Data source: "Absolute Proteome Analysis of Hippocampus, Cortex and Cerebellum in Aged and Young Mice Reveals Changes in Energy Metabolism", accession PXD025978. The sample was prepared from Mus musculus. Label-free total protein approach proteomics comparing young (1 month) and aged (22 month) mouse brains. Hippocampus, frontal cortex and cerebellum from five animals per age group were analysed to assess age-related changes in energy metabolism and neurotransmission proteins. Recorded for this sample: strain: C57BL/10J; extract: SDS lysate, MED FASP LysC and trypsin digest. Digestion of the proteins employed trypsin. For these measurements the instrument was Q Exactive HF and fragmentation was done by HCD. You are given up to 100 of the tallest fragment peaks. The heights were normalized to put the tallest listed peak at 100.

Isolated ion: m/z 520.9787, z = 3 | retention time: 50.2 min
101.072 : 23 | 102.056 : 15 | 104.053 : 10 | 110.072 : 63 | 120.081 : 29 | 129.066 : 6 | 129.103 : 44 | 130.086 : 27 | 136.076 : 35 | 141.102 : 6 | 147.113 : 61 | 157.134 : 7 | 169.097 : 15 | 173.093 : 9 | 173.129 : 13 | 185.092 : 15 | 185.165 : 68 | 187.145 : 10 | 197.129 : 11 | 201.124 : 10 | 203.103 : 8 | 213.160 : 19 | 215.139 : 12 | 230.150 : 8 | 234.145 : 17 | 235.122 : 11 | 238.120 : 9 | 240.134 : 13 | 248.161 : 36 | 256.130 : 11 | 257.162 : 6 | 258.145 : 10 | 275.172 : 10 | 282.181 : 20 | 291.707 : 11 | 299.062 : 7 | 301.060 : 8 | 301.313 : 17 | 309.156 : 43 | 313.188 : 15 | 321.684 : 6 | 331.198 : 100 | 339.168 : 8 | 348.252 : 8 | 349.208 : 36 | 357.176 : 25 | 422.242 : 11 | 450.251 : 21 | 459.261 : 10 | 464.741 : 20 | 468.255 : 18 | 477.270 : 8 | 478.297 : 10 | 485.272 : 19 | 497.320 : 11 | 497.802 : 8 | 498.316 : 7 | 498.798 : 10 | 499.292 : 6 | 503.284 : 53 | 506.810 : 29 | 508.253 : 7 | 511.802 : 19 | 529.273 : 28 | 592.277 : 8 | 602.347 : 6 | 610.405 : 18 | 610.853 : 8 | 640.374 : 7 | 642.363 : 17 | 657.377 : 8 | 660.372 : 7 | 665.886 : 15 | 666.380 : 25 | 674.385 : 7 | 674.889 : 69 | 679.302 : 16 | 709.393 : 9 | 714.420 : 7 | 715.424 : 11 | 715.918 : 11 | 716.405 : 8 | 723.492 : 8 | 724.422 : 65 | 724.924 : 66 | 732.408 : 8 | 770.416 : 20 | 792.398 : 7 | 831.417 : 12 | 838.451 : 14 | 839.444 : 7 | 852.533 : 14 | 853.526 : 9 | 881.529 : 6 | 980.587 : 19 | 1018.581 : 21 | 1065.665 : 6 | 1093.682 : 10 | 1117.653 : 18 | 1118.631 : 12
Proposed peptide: IVQRLIEQIHPSK
Certainty: confident, 99%
Error: -0.3 ppm
Matched intensity: 48%
Bond coverage: 12 of 12
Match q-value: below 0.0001
Protein match: Serine/threonine-protein phosphatase 6 regulatory subunit 1 (Ppp6r1, Q7TSI3)
Organism: Mus musculus
Residues whose order the peaks leave open: none
Assignments: 331.20 y3, 674.89 y11^2+, 185.17 a2, 724.92 y12^2+ 13C, 724.42 y12^2+, 110.07 imm. H, 147.11 y1, 129.10 y1-H2O, 130.09 y1-NH3, 666.38 y11-NH3^2+, 101.07 imm. Q, 450.25 y4-H2O, 213.16 b2, 980.59 b8, 610.41 b5, 468.26 y4, 234.15 y2, 313.19 y3-H2O, 665.89 y11-H2O^2+, 102.06 imm. E, 838.45 y7, 852.53 b7, 715.92 y12-NH3^2+, 715.42 y12-H2O^2+, 497.32 b4, 1093.68 b9, 709.39 y6, 723.49 b6, 610.85 y10^2+, 508.25 internal-EQIH, 602.35 y10-NH3^2+